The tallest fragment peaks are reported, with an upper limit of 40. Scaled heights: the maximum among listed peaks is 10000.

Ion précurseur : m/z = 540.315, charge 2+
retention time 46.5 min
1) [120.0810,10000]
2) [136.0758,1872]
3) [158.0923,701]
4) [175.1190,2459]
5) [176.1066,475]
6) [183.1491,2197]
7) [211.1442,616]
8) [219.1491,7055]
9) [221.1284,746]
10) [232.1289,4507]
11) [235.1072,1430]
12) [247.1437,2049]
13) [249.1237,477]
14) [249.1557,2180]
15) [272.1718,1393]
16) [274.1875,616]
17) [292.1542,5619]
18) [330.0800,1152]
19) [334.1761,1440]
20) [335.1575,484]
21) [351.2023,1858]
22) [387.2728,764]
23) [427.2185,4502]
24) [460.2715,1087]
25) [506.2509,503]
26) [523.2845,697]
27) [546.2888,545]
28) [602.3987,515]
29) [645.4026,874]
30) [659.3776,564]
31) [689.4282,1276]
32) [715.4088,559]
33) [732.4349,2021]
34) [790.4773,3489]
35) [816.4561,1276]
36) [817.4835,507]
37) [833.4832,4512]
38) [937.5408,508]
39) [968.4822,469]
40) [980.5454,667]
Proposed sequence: VFTSSK(+43.01)LVR, strong
Modified residues: carbamylation on K6; Formula: C48H82N14O14; Backbone bonds with an ion: 7 of 8; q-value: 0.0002; Protein's organism: Echinicola pacifica; Observed mass: 1078.615 Da; Order taken from the database: S5-K6
Fragment matches:
| m/z | ion |
|---|---|
| 120.08 | immonium F |
| 158.09 | y1-17 |
| 175.12 | y1 |
| 219.15 | a2 |
| 221.13 | int. FT-28 |
| 247.14 | b2 |
| 249.12 | int. FT |
| 274.19 | y2 |
| 387.27 | y3 |
| 645.40 | y5 |
| 715.41 | y6-17 |
| 732.43 | y6 |
| 816.46 | y7-17 |
| 833.48 | y7 |
| 980.55 | y8 |

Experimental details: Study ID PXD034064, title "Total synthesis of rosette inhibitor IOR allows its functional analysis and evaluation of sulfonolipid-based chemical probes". The proteins had been digested by trypsin.